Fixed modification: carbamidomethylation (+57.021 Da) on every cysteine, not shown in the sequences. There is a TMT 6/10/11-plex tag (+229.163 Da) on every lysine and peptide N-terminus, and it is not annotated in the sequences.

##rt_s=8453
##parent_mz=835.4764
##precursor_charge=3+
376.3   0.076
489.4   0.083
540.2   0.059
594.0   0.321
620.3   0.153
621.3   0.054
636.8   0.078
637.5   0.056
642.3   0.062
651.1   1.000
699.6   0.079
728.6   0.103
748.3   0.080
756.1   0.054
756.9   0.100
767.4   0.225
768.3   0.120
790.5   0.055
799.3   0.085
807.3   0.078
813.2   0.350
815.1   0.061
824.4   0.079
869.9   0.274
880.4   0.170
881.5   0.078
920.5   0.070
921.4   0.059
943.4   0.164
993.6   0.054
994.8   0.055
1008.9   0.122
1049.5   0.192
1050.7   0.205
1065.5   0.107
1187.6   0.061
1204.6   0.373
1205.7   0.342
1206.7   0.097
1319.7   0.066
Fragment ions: {"376.3": "y1+ +K", "489.4": "y2+ +L", "620.3": "y3+ +M", "767.4": "y4+ +F", "880.4": "y5+ +L", "993.6": "y6+ +L", "1204.6": "y8+ +PN", "728.6": "y10++ +HN", "540.2": "b2+ +FY", "807.3": "b5+ +PGL", "920.5": "b6+ +L", "1049.5": "b7+ +E", "594.0": "b8++ +H", "651.1": "b9++ +N", "813.2": "b12++ +PNL", "869.9": "b13++ +L", "943.4": "b14++ +F", "1008.9": "b15++ +M", "1065.5": "b16++ +L", "1187.6": "y8-NH3+", "621.3": "y3+ isotope", "768.3": "y4+ isotope", "881.5": "y5+ isotope", "1205.7": "y8+ isotope"}
Ranked matches:
1. FYPGLLEHNPNLLFMLK: high, 99%
Modified residues: only the fixed ones | Molecular formula: C115[13C]8H188N24[15N]2O27S | Mass error: +0.3 ppm | Explained intensity: 78% | Backbone bonds with an ion: 12 of 16 | Protein match: Ran-binding protein 10 (Ranbp10, Q6VN19) | Protein positions: 317-333 | Measured neutral mass: 2503.407 Da

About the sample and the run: The sample comes from Mus musculus. Experimental condition: material: liver; strain: Collaborative Cross inbred strains (mixed); mixed: 10 Collaborative Cross mice of both sexes plus pooled reference channel. Enzyme used for proteolysis: trypsin. Which instrument and fragmentation? Orbitrap Fusion Lumos and CID. Expect fragment mass errors of up to 0.5 m/z.